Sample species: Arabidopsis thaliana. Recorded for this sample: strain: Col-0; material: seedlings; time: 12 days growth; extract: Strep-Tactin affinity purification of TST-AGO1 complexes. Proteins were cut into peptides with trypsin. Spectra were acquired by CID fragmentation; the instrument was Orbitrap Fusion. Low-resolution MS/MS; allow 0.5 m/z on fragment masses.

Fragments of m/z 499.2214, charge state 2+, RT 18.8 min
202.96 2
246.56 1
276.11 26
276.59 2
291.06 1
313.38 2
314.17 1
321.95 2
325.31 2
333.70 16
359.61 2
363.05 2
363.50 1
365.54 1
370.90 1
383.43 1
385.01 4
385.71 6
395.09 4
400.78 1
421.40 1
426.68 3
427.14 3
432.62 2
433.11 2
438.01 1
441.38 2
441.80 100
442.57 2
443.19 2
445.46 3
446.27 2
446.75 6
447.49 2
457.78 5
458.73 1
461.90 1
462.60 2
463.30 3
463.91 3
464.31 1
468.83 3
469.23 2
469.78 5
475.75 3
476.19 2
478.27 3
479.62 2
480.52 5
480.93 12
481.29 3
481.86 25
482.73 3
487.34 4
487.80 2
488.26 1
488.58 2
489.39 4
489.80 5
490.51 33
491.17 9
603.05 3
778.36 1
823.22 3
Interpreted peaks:
  276.11 y4++
  333.70 y5++
  395.09 y3
  441.80 y7++
  490.51 precursor-H2O++
  491.17 precursor-NH3++
  823.22 b7
Peptide call: DSEDRYGR
Estimated confidence: 99%
PTMs: none | Theoretical neutral mass: 996.4261 Da | Explained intensity: 52% | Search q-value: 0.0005 | Measured neutral mass: 996.428 Da